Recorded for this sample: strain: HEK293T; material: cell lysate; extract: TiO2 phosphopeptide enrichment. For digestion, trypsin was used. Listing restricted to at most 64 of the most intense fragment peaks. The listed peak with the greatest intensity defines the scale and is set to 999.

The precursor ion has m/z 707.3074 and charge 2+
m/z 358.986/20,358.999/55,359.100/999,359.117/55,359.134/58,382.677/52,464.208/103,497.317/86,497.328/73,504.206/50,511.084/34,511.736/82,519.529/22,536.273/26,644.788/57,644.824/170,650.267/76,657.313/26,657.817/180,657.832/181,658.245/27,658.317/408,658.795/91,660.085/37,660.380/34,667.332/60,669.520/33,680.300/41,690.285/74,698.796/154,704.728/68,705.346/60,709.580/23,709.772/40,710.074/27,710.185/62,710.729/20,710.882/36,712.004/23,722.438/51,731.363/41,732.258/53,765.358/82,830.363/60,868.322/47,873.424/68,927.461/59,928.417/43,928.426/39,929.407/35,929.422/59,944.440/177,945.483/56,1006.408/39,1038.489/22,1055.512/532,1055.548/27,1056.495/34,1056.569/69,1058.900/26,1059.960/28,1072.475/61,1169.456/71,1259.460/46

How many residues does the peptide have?
11 amino acid residues.

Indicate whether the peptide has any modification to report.
Yes, record phosphorylation on Y11.

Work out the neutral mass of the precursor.
1412.600 Da, i.e. (m/z − 1.00728) × 2.

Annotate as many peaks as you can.
y2	359.100
y4	650.267
y7	1006.408
b5	536.273
b7++	382.677
b8++	464.208
b9	1055.512
b9-NH3	1038.489
parent-H3PO4++	658.317
parent-NH3++	698.796

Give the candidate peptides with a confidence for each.
1. RGGHQNNYKPY(+79.97)	99%

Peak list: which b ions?
b5, b7, b8 and b9.